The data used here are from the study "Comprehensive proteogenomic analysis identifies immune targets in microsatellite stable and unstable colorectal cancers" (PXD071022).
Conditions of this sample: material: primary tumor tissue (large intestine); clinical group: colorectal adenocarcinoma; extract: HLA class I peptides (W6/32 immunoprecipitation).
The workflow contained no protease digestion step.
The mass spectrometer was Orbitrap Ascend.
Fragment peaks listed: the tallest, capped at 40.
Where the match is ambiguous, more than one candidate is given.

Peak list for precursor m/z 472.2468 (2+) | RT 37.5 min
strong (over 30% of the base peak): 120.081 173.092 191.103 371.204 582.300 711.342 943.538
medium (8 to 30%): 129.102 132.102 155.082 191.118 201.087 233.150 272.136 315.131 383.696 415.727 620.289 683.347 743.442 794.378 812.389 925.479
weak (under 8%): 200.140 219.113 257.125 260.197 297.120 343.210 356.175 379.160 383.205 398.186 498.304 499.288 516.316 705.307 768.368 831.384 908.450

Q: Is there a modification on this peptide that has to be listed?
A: Negative.

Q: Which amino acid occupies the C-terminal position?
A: Leucine or isoleucine, written L/I.

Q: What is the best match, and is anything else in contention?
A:
1. RDVPNETL (prob. 0.99)

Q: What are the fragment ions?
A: 132.102: y1 | 233.150: y2 | 272.136: b2 | 343.210: a3 | 356.175: b6^2 | 371.204: b3 | 398.186: b7-NH3^2 | 582.300: b5 | 683.347: a6 | 711.342: b6 | 794.378: b7-H2O | 812.389: b7

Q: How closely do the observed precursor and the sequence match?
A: +2.1 ppm, based on a calculated m/z of 472.2458.

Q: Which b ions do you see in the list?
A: b2, b3, b5, b6 and b7.